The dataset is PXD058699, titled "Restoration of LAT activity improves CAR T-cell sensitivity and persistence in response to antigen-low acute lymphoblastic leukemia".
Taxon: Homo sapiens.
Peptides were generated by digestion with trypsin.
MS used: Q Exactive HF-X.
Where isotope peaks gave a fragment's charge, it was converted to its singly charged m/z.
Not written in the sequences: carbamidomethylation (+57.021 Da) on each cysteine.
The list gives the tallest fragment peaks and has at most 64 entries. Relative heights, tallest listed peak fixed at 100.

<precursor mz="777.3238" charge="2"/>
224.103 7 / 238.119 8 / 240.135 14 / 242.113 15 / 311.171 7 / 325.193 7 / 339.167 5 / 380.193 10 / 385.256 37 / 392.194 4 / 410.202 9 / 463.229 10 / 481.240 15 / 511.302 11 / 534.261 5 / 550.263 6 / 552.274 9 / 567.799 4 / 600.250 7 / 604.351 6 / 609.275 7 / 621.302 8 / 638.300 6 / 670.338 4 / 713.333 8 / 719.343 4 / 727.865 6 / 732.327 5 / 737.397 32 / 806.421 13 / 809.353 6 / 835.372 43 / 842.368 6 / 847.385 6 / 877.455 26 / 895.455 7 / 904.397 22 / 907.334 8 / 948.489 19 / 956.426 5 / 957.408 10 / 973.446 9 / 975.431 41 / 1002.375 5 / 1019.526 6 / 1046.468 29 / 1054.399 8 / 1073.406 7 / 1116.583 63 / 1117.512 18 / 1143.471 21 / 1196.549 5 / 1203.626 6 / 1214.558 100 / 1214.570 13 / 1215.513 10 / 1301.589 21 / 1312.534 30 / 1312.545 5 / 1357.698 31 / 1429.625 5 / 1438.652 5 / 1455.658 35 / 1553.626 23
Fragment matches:
224.103	b3-H2O
240.135	internal-PAA
242.113	b3
311.171	a4
339.167	b4
385.256	y3
392.194	b5-H2O
410.202	b5
463.229	b6-H2O
481.240	b6
511.302	y5-H3PO4
534.261	b7-H2O
552.274	b7
609.275	y5
621.302	b8-H3PO4
737.397	y7-H3PO4
835.372	y7
847.385	b10-H3PO4
904.397	y8-H3PO4
975.431	y9-H3PO4
1046.468	y10-H3PO4
1073.406	y9
1117.512	y11-H3PO4
1214.558	y12-H3PO4
1301.589	y13-H3PO4
1312.534	y12
Sequence: GPSPAAAS[Phospho]PEGS[Phospho]PLR, very high
Modified residues: phosphorylation on S8 and phosphorylation on S12; Calculated mass: 1552.6324 Da; Bond coverage: 8 of 14; Source protein: GEM-interacting protein (GMIP, Q9P107); Position in protein: 912-926; Organism: Homo sapiens; Observed mass: 1552.633 Da